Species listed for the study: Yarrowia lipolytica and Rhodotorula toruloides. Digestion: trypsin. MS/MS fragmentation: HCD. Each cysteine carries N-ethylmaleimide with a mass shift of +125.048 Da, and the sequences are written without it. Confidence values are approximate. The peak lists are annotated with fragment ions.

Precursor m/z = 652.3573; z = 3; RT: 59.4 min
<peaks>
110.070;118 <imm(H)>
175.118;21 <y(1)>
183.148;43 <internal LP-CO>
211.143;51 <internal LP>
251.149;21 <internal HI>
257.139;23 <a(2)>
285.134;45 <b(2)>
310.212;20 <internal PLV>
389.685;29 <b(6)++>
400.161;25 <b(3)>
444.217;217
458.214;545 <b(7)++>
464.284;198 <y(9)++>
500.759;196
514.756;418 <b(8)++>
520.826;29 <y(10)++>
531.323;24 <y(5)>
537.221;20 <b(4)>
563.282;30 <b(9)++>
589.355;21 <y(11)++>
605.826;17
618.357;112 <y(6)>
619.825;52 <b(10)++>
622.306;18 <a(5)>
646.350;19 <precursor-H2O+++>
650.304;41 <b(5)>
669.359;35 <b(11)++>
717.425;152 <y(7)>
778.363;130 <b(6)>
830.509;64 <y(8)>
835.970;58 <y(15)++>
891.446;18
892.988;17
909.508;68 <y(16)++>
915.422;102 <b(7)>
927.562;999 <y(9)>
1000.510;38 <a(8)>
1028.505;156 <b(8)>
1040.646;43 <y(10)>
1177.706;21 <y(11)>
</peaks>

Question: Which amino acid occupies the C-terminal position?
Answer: Arginine (R)

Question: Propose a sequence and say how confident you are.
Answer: HFDHIQHLPLVSTALAR (secure)

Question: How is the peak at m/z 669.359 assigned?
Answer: The peak at m/z 669.359 is the ion b(11)++, which here means the first 11 residues (HFDHIQHLPLV), charge 2+.

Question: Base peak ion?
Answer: m/z 927.562 is due to y(9), that is, the last 9 residues (PLVSTALAR), charge 1+.

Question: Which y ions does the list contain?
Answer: y1, y5, y6, y7, y8, y9, y10, y11, y15 and y16.